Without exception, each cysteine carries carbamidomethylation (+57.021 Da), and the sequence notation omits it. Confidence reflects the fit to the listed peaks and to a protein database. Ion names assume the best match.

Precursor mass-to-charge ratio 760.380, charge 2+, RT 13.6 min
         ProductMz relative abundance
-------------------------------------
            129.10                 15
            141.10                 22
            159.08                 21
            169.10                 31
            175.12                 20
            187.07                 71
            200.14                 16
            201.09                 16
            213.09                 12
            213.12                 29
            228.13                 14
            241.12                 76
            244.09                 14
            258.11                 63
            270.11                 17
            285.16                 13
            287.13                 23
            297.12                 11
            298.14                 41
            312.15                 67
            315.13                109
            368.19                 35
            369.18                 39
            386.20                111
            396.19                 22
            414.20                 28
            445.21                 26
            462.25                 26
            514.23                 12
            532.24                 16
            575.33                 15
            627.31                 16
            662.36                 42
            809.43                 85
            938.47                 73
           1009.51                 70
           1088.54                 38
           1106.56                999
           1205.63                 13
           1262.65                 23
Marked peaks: 1106.56 y9, 386.20 a5, 315.13 b4, 809.43 y6, 938.47 y7, 187.07 b2, 1009.51 y8, 258.11 b3, 662.36 y5, 298.14 int. PAE, 1088.54 y9-H2O, 169.10 int. PA, 414.20 b5, 445.21 int. PAEF, 462.25 y3, 287.13 a4, 1262.65 y11, 396.19 b5-H2O, 141.10 int. PA-CO, 159.08 a2, 175.12 y1, 201.09 int. EA, 532.24 int. PAEFS, 575.33 y4, 228.13 int. AGV, 1205.63 y10, 297.12 b4-H2O
Best hit: GEAGVPAEFSIWTR (99%)
Theoretical neutral mass: 1518.7467 Da | Explained intensity: 85% | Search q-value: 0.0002 | Precursor neutral mass: 1518.745 Da | Residues whose order the peaks leave open: G1-E2, W12-T13

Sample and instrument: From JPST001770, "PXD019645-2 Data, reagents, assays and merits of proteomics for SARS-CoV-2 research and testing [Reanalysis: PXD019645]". The peptides come from proteins digested with trypsin. Data acquired on Orbitrap Fusion Lumos.